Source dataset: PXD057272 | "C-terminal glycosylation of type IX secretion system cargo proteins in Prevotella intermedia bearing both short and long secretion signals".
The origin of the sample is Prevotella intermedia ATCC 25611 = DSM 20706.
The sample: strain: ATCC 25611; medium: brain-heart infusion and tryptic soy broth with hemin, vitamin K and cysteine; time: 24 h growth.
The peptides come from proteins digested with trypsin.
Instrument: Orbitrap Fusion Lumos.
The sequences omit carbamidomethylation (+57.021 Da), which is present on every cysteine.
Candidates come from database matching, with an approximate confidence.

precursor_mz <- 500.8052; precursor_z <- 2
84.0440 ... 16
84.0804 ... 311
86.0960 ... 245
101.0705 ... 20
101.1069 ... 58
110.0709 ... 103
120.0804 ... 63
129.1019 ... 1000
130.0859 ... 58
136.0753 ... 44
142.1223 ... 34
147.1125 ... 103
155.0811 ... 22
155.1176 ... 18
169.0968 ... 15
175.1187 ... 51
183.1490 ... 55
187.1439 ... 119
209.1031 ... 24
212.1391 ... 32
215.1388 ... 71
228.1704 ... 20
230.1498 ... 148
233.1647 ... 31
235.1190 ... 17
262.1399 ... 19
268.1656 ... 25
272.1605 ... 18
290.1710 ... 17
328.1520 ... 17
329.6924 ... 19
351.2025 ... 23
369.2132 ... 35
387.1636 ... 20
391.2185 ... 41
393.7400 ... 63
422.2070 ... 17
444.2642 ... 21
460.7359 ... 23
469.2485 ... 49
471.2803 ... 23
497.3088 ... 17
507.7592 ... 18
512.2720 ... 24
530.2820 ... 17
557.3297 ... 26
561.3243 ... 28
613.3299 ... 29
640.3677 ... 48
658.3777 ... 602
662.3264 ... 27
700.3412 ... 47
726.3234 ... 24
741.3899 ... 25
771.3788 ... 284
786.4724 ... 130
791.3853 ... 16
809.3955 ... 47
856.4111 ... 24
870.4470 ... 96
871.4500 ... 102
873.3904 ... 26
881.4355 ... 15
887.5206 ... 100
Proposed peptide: LTQTLTVPK
Probability correct: 90%
Lower-ranked matches: none
Share of listed intensity explained: 61% | Bond coverage: 5 of 8 | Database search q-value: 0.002 | Precursor neutral mass: 999.596 Da | Order not shown by the fragments: Q3-L5, V7-P8
Peak assignments: 129.1019 (y(1)-H2O), 658.3777 (b(6)), 84.0804 (imm. K-NH3), 86.0960 (imm. L/I), 786.4724 (y(7)), 187.1439 (a(2)), 147.1125 (y(1)), 887.5206 (y(8)), 215.1388 (b(2)), 393.7400 (y(7)^2+), 101.1069 (imm. K), 130.0859 (y(1)-NH3), 640.3677 (b(6)-H2O), 557.3297 (b(5)), 444.2642 (y(8)^2+), 101.0705 (imm. Q), 84.0440 (imm. Q-NH3)
Probably co-isolated: RDDLLQDK (2+), giving 262.1399 (y(2)), 387.1636 (b(3)), 613.3299 (b(5)), 741.3899 (b(6)), 856.4111 (b(7))